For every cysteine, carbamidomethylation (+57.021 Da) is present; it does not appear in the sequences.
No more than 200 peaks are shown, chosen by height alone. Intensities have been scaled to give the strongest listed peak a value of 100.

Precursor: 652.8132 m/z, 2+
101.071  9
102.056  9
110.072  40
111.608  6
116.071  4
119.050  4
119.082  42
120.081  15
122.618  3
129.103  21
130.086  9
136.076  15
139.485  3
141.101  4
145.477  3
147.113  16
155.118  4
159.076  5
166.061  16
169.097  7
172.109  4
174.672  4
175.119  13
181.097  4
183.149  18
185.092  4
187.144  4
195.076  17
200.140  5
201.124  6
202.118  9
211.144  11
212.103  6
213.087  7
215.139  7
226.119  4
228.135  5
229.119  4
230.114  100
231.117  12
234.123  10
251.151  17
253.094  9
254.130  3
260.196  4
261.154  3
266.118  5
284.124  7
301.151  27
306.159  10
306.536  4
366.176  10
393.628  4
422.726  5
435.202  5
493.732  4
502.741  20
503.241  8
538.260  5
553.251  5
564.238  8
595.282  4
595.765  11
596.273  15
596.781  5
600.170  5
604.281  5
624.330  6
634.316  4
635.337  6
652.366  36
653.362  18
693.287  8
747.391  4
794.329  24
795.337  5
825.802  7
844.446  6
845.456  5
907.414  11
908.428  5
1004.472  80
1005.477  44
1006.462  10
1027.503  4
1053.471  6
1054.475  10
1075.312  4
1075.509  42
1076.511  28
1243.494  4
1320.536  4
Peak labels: 175.119: y1+ +R | 306.159: y2+ +M | 435.202: y3+ +E | 564.238: y4+ +E | 693.287: y5+ +E | 794.329: y6+ +T | 907.414: y7+ +L | 1004.472: y8+ +P | 502.741: y8++ | 1075.509: y9+ +A | 538.260: y9++ | 230.114: b2+ +TQ | 301.151: b3+ +A | 493.732: y8-H2O++ | 212.103: b2-H2O+ | 213.087: b2-NH3+ | 284.124: b3-NH3+ | 202.118: a2+ | 141.101: int. AP-CO | 169.097: int. AP | 183.149: int. PL-CO | 187.144: int. LT-CO | 211.144: int. PL | 215.139: int. LT | 101.071: immonium Q | 102.056: immonium E | 231.117: b2+ iso1 | 503.241: y8++ iso1 | 795.337: y6+ iso1 | 1005.477: y8+ iso1 | 1076.511: y9+ iso1
Peptide matches: {"TQAPLTEEEMR": 0.99}
Calculated mass: 1303.6078 Da
Intensity explained: 51%
Backbone bonds with an ion: 9 of 10
Neutral mass: 1303.612 Da

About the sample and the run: Digested with trypsin. Ion dissociation was performed by HCD.